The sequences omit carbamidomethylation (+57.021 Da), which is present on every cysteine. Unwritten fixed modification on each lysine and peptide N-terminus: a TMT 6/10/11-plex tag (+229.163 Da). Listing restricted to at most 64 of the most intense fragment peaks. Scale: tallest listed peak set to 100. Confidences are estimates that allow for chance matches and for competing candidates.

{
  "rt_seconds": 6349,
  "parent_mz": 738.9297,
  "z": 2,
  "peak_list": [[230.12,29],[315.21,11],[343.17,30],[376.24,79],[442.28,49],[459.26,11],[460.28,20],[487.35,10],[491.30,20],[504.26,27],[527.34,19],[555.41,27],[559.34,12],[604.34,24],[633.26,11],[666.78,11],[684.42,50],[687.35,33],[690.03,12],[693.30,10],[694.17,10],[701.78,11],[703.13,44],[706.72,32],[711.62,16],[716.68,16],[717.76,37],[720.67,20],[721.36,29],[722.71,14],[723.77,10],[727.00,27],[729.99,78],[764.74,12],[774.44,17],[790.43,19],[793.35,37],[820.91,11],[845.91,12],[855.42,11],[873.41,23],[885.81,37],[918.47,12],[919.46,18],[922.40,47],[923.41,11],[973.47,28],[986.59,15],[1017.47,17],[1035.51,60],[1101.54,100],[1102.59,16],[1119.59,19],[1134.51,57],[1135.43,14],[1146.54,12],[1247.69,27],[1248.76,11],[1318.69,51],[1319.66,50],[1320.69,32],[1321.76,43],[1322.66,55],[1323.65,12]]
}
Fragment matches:
376.24  y1
504.26  y2
633.26  y3
793.35  y4
922.40  y5
1035.51  y6
1134.51  y7
343.17  b1
442.28  b2
555.41  b3
684.42  b4
973.47  b6
1101.54  b7
1017.47  y6-H2O
315.21  a1
527.34  a3
729.99  p-H2O++
923.41  y5 isotope
1102.59  b7 isotope
1135.43  y7 isotope
Proposed peptide: LVIECEQK 0.99
Formula: C59[13C]8H115N13[15N]2O19S; Theoretical neutral mass: 1475.8423 Da; Precursor error: +1.7 ppm; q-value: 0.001; Protein match: GA-binding protein alpha chain (Gabpa, Q00422); Location: 417-424; Species: Mus musculus; Neutral mass: 1475.845 Da; Residues whose order the peaks leave open: none

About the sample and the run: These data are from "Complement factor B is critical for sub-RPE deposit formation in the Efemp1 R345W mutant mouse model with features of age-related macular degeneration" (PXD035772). The biological source of the sample is Mus musculus. Cleavage enzyme: trypsin. Data were collected with CID fragmentation on Orbitrap Fusion Lumos. Fragment masses are of low resolution, good to about 0.5 m/z.